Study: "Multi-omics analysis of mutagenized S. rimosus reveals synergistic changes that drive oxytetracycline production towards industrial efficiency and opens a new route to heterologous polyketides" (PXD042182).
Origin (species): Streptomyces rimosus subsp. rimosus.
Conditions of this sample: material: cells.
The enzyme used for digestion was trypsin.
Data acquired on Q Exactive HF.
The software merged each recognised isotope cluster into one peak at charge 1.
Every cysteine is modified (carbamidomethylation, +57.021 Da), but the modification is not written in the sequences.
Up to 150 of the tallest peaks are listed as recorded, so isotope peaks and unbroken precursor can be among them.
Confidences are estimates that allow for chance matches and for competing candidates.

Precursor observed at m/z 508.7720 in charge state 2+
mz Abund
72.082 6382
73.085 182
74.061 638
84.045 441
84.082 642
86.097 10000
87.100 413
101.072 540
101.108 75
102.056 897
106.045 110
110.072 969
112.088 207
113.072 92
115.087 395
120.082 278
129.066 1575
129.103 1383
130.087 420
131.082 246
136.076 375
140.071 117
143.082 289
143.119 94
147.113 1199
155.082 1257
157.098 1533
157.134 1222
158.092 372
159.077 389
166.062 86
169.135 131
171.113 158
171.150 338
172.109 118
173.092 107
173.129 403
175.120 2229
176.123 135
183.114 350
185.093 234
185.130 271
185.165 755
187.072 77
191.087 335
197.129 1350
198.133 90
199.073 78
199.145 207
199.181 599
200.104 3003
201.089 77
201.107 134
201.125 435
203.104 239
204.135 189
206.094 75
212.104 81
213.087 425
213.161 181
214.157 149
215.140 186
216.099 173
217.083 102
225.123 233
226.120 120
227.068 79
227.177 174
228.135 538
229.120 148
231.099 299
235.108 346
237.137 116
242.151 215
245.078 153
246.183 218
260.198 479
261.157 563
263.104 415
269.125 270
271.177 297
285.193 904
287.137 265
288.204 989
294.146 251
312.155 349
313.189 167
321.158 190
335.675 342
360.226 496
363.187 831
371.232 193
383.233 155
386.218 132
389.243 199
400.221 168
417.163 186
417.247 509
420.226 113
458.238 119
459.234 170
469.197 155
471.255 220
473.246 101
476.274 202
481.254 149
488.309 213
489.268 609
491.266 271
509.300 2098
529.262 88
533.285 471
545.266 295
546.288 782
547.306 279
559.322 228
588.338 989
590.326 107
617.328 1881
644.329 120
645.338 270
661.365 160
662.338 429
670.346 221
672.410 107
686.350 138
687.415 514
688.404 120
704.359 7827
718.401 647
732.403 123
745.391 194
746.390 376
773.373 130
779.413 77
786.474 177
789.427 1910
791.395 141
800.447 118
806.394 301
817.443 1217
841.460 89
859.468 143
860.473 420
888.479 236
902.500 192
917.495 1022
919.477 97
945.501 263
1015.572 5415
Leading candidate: AGAISAEELR (near certain)
Modified residues: none; Molecular formula: C42H73N13O16; Calculated monoisotopic mass: 1015.5298 Da; Bonds covered: 9 of 9; Stretches of unproven order: none
Ions assigned: y1 = 175.12; y2 = 288.20; y3 = 417.25; y4 = 546.29; y5 = 617.33; y6 = 704.36; y7 = 817.44; y8 = 888.48; y9 = 945.50; b2 = 129.07; b3 = 200.10; b4 = 313.19; b5 = 400.22; b6 = 471.26; y1-NH3 = 158.09; y2-NH3 = 271.18; y4-NH3 = 529.26; y6-H2O = 686.35; a2 = 101.07; a3 = 172.11; a4 = 285.19; int(GAI) = 242.15; int(SAEE) = 417.16; Imm-E-H2O = 84.05; Imm-L/I = 86.10; Imm-E = 102.06; Imm-R-NH3 = 112.09; Imm-L/I M+1 = 87.10; y1 M+1 = 176.12; b3 M+1 = 201.11